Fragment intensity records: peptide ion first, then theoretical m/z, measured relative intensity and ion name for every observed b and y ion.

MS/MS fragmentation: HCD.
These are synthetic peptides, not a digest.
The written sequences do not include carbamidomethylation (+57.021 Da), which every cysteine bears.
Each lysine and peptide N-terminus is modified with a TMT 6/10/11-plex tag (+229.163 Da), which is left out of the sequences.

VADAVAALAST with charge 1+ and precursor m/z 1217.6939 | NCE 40
329.2386 29 b1
400.2757 13 b2
515.3027 100 b3
586.3398 44 b4
685.4082 24 b5
756.4453 18 b6
827.4824 6 b7

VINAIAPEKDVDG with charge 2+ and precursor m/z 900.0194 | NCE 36
329.2386 100 b1
442.3227 42 b2
556.3656 46 b3
627.4027 62 b4
697.9422 4 b9²⁺
740.4868 43 b5
755.4557 26 b10²⁺
762.4195 14 y5
804.9899 4 b11²⁺
811.5239 37 b6
862.5034 21 b12²⁺
988.5148 51 y7
1037.6193 3 b8
1059.5520 28 y8
1172.6360 8 y9
1243.6731 5 y10
1357.7161 8 y11
1470.8002 5 y12

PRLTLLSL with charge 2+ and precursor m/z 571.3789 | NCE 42
132.1019 71 y1
219.1339 98 y2
327.2230 26 b1
332.2180 4 y3
349.2315 81 b4²⁺
405.7736 100 b5²⁺
462.3156 82 b6²⁺
483.3241 17 b2
505.8316 37 b7²⁺
596.4081 7 b3
697.4558 47 b4
810.5399 84 b5
923.6240 19 b6
1010.6560 5 b7

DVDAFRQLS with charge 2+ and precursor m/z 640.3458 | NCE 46
106.0499 4 y1
219.1339 3 y2
345.1971 30 b1
444.2656 12 b2
467.2532 9 b6²⁺
503.2936 4 y4
559.2925 100 b3
630.3297 55 b4
650.3621 2 y5
721.3992 23 y6
777.3980 15 b5
836.4261 2 y7
933.4991 2 b6
935.4945 9 y8

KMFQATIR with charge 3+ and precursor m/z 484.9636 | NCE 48
175.1190 100 y1
288.2030 10 y2
294.2177 28 b1²⁺
359.7379 40 b2²⁺
389.2507 9 y3
433.2721 46 b3²⁺
460.2878 13 y4
497.3014 61 b4²⁺
532.8200 10 b5²⁺
583.3438 1 b6²⁺
587.4281 6 b1
588.3464 8 y5
718.4686 2 b2
735.4148 8 y6
865.5370 3 b3
866.4553 9 y7
993.5956 2 b4

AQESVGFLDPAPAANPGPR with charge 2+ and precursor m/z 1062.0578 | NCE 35
175.1190 1 y1
272.1717 1 y2
301.2073 11 b1
426.2459 10 y4
429.2659 10 b2
540.2889 2 y5
558.3085 13 b3
611.3260 1 y6
645.3405 17 b4
744.4089 9 b5
779.4158 6 y8
801.4304 9 b6
850.4530 1 y9
947.5057 100 y10
948.4988 59 b7
1061.5829 4 b8
1175.6167 3 y12
1176.6099 28 b9
1322.6852 2 y13
1344.6997 3 b11
1379.7067 6 y14
1478.7750 2 y15
1565.8070 3 y16
1694.8496 1 y17

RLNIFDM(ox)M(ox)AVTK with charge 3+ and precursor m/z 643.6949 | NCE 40
193.6393 3 b1²⁺
307.2028 10 b3²⁺
363.7448 4 b4²⁺
376.2757 34 y1
386.2713 4 b1
437.2790 8 b5²⁺
477.3234 67 y2
494.7925 100 b6²⁺
568.3102 12 b7²⁺
576.3918 31 y3
641.8279 2 b8²⁺
647.4290 23 y4
726.4824 5 b4
794.4644 1 y5
873.5508 3 b5
988.5778 19 b6

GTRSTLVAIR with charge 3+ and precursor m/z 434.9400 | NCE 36
175.1190 100 y1
272.6739 19 b3²⁺
287.1917 9 b1
288.2030 10 y2
316.1899 4 b4²⁺
359.2401 42 y3
366.7137 7 b5²⁺
388.2393 12 b2
423.2558 21 b6²⁺
458.3085 57 y4
472.7899 57 b7²⁺
508.3085 63 b8²⁺
508.8142 30 y9²⁺
571.3926 27 y5
672.4403 13 y6
759.4723 21 y7
944.5726 6 b7
1015.6097 9 b8
1016.6211 4 y9

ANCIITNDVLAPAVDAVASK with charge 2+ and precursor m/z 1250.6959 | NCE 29
301.2073 5 b1
376.2757 12 y1
415.2502 5 b2
463.3078 16 y2
534.3448 23 y3
575.2809 10 b3
633.4133 6 y4
688.3650 25 b4
704.4504 31 y5
801.4490 36 b5
819.4774 12 y6
902.4967 15 b6
918.5458 6 y7
989.5829 2 y8
1016.5396 10 b7
1086.6356 100 y9
1131.5665 44 b8
1157.6727 37 y10
1230.6350 33 b9
1270.7568 26 y11
1343.7190 43 b10
1369.8252 24 y12
1414.7562 77 b11
1484.8522 9 y13
1582.8461 4 b13
1598.8951 11 y14
1681.9144 5 b14
1699.9427 20 y15
1796.9414 11 b15
1813.0269 10 y16
1867.9785 2 b16
1926.1110 2 y17
1967.0469 4 b17

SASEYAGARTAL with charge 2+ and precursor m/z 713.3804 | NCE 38
132.1019 9 y1
203.1390 12 y2
304.1867 4 y3
317.2022 52 b1
388.2393 35 b2
460.2878 7 y4
475.2714 25 b3
531.3250 5 y5
561.7907 66 b9²⁺
588.3464 16 y6
604.3140 100 b4
612.3145 18 b10²⁺
647.8331 27 b11²⁺
659.3835 24 y7
767.3773 73 b5
822.4468 56 y8
838.4144 65 b6
895.4359 49 b7
951.4894 13 y9
966.4730 32 b8
1038.5215 33 y10
1109.5586 32 y11

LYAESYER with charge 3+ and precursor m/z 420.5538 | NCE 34
175.1190 40 y1
234.1161 2 y3²⁺
277.6321 1 y4²⁺
304.1616 13 y2
467.2249 17 y3
506.3176 100 b2
554.2569 99 y4
577.3547 18 b3
683.2995 32 y5
754.3366 39 y6

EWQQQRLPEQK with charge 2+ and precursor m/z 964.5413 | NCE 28
359.2128 47 b1
376.2757 45 y1
504.3343 49 y2
543.2881 15 b6²⁺
545.2921 20 b2
599.8301 4 b7²⁺
628.3696 4 y8²⁺
633.3769 6 y3
673.3507 32 b3
692.3989 5 y9²⁺
712.8778 25 b9²⁺
730.4297 100 y4
776.9071 15 b10²⁺
785.4386 73 y10²⁺
801.4092 18 b4
843.5137 31 y5
929.4678 17 b5
999.6149 13 y6
1085.5690 34 b6
1127.6735 12 y7
1198.6531 21 b7
1255.7321 11 y8
1383.7905 18 y9
1424.7484 41 b9
1552.8070 22 b10
1569.8699 33 y10